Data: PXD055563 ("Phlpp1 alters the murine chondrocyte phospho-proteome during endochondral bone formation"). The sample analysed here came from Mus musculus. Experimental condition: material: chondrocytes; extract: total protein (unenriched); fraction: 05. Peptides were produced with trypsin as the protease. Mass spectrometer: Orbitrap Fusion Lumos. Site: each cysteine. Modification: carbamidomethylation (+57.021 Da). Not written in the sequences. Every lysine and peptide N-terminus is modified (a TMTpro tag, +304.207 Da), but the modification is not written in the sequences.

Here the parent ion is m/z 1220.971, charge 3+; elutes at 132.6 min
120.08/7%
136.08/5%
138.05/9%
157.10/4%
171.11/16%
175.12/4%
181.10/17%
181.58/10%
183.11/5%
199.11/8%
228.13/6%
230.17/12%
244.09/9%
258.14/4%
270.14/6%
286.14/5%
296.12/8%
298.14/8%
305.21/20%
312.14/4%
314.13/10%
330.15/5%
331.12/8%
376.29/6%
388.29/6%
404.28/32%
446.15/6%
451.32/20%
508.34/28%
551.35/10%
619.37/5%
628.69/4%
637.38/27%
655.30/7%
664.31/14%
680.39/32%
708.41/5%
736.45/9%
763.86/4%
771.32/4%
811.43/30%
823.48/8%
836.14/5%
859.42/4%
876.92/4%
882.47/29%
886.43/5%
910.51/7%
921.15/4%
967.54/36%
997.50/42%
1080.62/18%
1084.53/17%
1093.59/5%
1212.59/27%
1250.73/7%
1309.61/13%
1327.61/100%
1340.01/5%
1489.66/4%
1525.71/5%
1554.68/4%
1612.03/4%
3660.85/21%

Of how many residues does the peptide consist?
The peptide is 30 residues long.

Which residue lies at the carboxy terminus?
Lysine, i.e. K.

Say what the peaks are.
immonium F = 120.08 | internal-GV = 157.10 | internal-IG = 171.11 | internal-PT-H2O = 181.10 | internal-PT = 199.11 | internal-GVA = 228.13 | internal-QD = 244.09 | internal-TVG = 258.14 | internal-AVD = 286.14 | internal-DPT-H2O = 296.12 | tag ion = 305.21 | internal-PTM-H2O = 312.14 | internal-DPT = 314.13 | internal-PTM = 330.15 | internal-DSQ = 331.12 | a1 = 376.29 | b1 = 404.28 | internal-DSQD = 446.15 | y1 = 451.32 | y2 = 508.34 | b2 = 551.35 | y3-H2O = 619.37 | y3 = 637.38 | b3 = 680.39 | y4 = 736.45 | b4 = 811.43 | y5 = 823.48 | b5 = 882.47 | y6 = 910.51 | y7 = 967.54 | b6 = 997.50 | y8 = 1080.62 | b7 = 1084.53 | b8 = 1212.59 | y10 = 1250.73 | b9-H2O = 1309.61 | b9 = 1327.61 | b11 = 1525.71

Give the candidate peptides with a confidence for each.
VFEMADSQDPTMIGVAVDTVGILGSSVEGK
Estimated confidence: 99%

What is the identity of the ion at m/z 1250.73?
The ion at m/z 1250.73 is y10, corresponding to the last 10 residues (GILGSSVEGK), charge 1+.

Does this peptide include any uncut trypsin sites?
Count: 0.

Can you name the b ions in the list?
b1, b2, b3, b4, b5, b6, b7, b8, b9 and b11.

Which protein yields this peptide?
26S proteasome non-ATPase regulatory subunit 5 (Psmd5, Q8BJY1), residues 300 to 329.